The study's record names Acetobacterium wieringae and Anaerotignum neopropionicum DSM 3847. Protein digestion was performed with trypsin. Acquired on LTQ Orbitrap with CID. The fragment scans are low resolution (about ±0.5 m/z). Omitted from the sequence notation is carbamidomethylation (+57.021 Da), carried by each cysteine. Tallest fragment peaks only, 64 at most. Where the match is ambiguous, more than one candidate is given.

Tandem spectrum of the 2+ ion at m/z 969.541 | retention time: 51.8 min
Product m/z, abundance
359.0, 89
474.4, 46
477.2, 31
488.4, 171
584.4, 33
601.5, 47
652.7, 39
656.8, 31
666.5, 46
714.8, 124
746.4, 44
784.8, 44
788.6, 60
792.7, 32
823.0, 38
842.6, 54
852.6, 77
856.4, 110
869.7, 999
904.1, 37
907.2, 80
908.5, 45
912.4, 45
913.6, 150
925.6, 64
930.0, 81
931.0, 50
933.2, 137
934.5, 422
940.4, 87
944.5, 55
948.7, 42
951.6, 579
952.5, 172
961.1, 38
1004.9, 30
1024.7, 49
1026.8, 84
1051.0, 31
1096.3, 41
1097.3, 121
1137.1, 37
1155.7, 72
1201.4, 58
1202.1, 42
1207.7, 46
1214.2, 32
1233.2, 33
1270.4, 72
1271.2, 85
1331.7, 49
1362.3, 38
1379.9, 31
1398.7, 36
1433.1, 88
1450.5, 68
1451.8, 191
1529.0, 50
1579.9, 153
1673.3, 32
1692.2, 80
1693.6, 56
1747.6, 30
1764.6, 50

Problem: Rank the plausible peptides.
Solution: LSPIEQDELAQLLEIAR
How sure: fairly confident, 90%
Also possible: none

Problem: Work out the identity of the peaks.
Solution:
| m/z | ion |
|---|---|
| 359.0 | y3 |
| 488.4 | y4 |
| 601.5 | y5 |
| 714.8 | y6 |
| 842.6 | y7 |
| 913.6 | y8 |
| 1026.8 | y9 |
| 1155.7 | y10 |
| 1398.7 | y12 |
| 869.7 | y15 2+ |
| 912.4 | b8 |
| 1579.9 | b14 |
| 584.4 | y5-NH3 |
| 1207.7 | b11-NH3 |

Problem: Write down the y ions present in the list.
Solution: y3, y4, y5, y6, y7, y8, y9, y10, y12 and y15.

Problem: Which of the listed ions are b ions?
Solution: b8 and b14.